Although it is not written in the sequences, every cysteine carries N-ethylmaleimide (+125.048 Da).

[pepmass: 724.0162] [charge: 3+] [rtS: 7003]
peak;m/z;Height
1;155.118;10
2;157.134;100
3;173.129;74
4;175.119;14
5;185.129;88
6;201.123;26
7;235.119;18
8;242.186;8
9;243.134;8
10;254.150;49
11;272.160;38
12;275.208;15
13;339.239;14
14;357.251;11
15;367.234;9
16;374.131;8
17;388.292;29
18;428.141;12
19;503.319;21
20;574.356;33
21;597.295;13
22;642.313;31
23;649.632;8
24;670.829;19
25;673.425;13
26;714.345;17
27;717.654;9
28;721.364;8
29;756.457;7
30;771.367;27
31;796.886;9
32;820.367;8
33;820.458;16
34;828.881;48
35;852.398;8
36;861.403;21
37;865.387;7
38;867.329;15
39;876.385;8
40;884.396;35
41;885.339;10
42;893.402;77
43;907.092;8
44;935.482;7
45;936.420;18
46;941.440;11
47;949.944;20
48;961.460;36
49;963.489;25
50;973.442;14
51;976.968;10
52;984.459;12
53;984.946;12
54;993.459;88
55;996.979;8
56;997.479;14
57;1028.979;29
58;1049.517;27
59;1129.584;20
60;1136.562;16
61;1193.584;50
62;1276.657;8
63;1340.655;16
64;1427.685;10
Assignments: [(275.208, "y2"), (388.292, "y3"), (503.319, "y4"), (574.356, "y5"), (673.425, "y6"), (820.458, "y7"), (935.482, "y8"), (1136.562, "y10"), (1193.584, "y11"), (597.295, "y11²⁺"), (1340.655, "y12"), (670.829, "y12²⁺"), (1427.685, "y13"), (714.345, "y13²⁺"), (771.367, "y14²⁺"), (828.881, "y15²⁺"), (893.402, "y16²⁺"), (949.944, "y17²⁺"), (993.459, "y18²⁺"), (1028.979, "y19²⁺"), (185.129, "b2"), (272.160, "b3"), (756.457, "y7-CH4SO"), (1129.584, "y11-CH4SO"), (1276.657, "y12-CH4SO"), (796.886, "y15-CH4SO²⁺"), (820.367, "y15-NH3²⁺"), (861.403, "y16-CH4SO²⁺"), (884.396, "y16-H2O²⁺"), (961.460, "y18-CH4SO²⁺"), (984.459, "y18-H2O²⁺"), (984.946, "y18-NH3²⁺"), (996.979, "y19-CH4SO²⁺"), (254.150, "b3-H2O"), (367.234, "b4-H2O"), (157.134, "a2"), (173.129, "internal-SI-CO"), (201.123, "internal-SI"), (242.186, "internal-LK"), (243.134, "internal-IE"), (374.131, "internal-GSND"), (997.479, "y19-CH4SO²⁺ iso1")]
Candidate: LASIEDNSFGSNDM(+15.99)VADLKK
P(correct): 99%
Other possibilities: -
Modified residues: oxidation on M14
Calculated monoisotopic mass: 2169.0260 Da
Precursor mass error: +0.4 ppm
Matched intensity: 80%
From protein: Transport and Golgi organization protein 1 (Tango1, Q9VMA7)
Residues: 858-877
Species: Drosophila melanogaster
Observed mass: 2169.027 Da
Stretches of unproven order: S11-N12

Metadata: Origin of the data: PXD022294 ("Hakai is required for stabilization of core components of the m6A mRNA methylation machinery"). Species sampled: Drosophila melanogaster. Sample details: strain: S2R+; material: cells; genotype: control knockdown (lacZ dsRNA). The proteins underwent trypsin digestion. Instrument = Q Exactive Plus; fragmentation = HCD.